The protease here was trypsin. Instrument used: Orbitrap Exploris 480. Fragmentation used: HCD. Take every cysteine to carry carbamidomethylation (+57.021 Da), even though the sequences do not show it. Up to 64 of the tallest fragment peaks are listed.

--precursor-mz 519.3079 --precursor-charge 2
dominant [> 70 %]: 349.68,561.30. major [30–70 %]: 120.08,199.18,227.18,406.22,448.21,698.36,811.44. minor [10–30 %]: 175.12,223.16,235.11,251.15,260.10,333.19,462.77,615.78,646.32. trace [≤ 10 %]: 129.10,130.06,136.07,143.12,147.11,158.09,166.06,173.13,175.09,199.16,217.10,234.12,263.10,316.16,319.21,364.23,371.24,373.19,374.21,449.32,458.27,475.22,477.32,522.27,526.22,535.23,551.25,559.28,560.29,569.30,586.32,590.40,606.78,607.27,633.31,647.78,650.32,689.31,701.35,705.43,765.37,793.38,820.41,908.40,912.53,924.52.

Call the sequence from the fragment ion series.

The neutral mass is 1036.601 Da for the 2+ precursor at m/z 519.3079.

y series, read from the C-terminus, starting from water plus a proton (19.018):
y1 175.12: +156.10 = R
y3 333.19: +158.07 = a gap that may be A + S, or G + T (this step gives no order)
y4 448.21: +115.02 = D
y5 561.30: +113.09 = L/I
y6 698.36: +137.06 = H
y7 811.44: +113.08 = L/I
y8 924.52: +113.08 = L/I
Spacing between the final y ion and MH+: 113.09 = L/I

With a proton (1.007) as the starting point, the b ladder from the N-terminus reads:
b2 227.18: +226.17 = a mass that would fit L/I + L/I
b4 477.32: +250.14 = a gap that may be H + L/I (this step gives no order)
b5 590.40: +113.08 = L/I
b6 705.43: +115.03 = D
What remains between the final b ion and the whole peptide (MH+, less water)? 314.17 = a gap that may be K + W (this step gives no order)

The steps fix LLLHLD[gap 158.07]R, where a mass stands for residues that they leave open. Read L as L or I.

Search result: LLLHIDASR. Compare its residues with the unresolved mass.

AS weighs 158.069, for the gap of 158.07.
Whole peptide: calculated 1036.603 Da, measured 1036.601.

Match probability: 99%
Peak labels: 158.09 y1-NH3+ | 175.12 y1+ | 199.18 a2+ | 223.16 internal LH-CO | 227.18 b2+ | 251.15 internal LH | 316.16 y3-NH3+ | 333.19 y3+ | 349.68 y6++ | 364.23 internal LLH | 406.22 y7++ | 448.21 y4+ | 449.32 a4+ | 462.77 y8++ | 477.32 b4+ | 561.30 y5+ | 590.40 b5+ | 698.36 y6+ | 705.43 b6+ | 811.44 y7+ | 924.52 y8+